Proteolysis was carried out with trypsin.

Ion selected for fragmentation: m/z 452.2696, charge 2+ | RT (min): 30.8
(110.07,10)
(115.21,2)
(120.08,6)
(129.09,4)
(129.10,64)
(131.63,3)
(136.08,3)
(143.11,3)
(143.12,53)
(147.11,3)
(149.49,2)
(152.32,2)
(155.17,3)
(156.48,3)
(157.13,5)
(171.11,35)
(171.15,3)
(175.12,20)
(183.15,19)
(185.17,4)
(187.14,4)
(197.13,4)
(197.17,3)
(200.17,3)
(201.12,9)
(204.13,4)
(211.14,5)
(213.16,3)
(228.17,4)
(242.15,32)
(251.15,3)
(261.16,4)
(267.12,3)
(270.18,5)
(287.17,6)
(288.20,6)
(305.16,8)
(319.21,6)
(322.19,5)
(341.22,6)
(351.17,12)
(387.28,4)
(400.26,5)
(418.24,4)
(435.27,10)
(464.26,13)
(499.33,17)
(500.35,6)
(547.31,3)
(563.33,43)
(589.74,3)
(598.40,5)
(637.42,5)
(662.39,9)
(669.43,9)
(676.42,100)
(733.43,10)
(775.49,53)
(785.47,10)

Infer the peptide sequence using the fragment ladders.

The precursor, m/z 452.2696 with charge state 2+, has neutral mass 902.525 Da.

y ions in order from the C-terminus, measured from water plus a proton (19.018):
y1 147.11: +128.09 = K
y2 204.13: +57.02 = G
y3 351.17: +147.04 = M(+15.99)
y4 464.26: +113.09 = L/I
y5 563.33: +99.07 = V
y6 662.39: +99.06 = V
y7 733.43: +71.04 = A
Final y -> MH+: 170.10 = a gap, perhaps A + V, or G + L/I

Reading from the N-terminal end, the b series starts at a proton (1.007):
b2 171.11: +170.10 = a gap, perhaps A + V, or G + L/I
b3 242.15: +71.04 = A
b4 341.22: +99.07 = V

Putting the steps together: [170.10]AVVLM(+15.99)GK. This is not a full sequence. L is written for L/I.

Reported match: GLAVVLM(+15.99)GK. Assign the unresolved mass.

170.10 Da is GL, whose residues add up to 170.106.
Calculated mass 902.526 Da; observed 902.525 Da.

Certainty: 99%
What each peak is: {"y1-H2O": 129.10, "a2": 143.12, "y1": 147.11, "b2": 171.11, "y2": 204.13, "b3": 242.15, "internal AVV": 270.18, "y3-CH4SO": 287.17, "b4": 341.22, "y3": 351.17, "y4-CH4SO": 400.26, "y4": 464.26, "y5-CH4SO": 499.33, "y5": 563.33, "y6-CH4SO": 598.40, "y6": 662.39, "y7-CH4SO": 669.43, "y7": 733.43}